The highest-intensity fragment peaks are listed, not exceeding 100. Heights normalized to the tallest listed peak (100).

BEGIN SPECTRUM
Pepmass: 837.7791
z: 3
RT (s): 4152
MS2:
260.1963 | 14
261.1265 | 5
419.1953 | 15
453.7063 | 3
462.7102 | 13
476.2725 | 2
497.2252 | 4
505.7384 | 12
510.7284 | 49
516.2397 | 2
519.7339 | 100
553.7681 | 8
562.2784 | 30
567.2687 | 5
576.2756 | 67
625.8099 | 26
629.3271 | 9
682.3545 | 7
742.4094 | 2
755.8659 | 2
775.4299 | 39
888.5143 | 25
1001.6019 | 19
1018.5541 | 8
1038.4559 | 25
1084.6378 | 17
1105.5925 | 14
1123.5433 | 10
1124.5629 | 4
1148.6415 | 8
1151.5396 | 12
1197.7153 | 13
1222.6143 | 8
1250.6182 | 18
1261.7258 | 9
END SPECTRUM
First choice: ELRDHADSNIVIM[+15.9949]LIGNKTDLK - near certain
Modified residues: oxidation on M13
Molecular formula: C107H183N31O36S
Explained intensity: 84%
Backbone bonds with an ion: 11 of 21
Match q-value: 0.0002
Residues whose order the peaks leave open: E1-D7, G16-K18, T19-D20, L21-K22
Annotated peaks: [(519.7339, "b9^2"), (576.2756, "b10^2"), (510.7284, "b9-H2O^2"), (775.4299, "y7"), (625.8099, "b11^2"), (888.5143, "y8"), (1038.4559, "b9"), (1001.6019, "y9"), (1250.6182, "b11"), (1084.6378, "y10-CH4SO"), (419.1953, "b7^2"), (260.1963, "y2"), (1197.7153, "y11-CH4SO"), (462.7102, "b8^2"), (1151.5396, "b10"), (1123.5433, "a10"), (1261.7258, "y11"), (1148.6415, "y10"), (1222.6143, "a11"), (682.3545, "b12^2"), (261.1265, "internal-IM[+15.9949]"), (567.2687, "b10-H2O^2"), (453.7063, "b8-H2O^2"), (476.2725, "y4"), (755.8659, "b13^2")]

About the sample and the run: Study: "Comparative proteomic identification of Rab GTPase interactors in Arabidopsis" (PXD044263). Organism(s): Arabidopsis thaliana. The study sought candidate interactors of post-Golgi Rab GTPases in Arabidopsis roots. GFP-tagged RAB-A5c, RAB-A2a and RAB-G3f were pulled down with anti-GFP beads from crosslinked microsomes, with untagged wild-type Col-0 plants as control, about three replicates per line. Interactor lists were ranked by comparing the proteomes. The proteins underwent trypsin digestion. The instrument in this experiment was Q Exactive.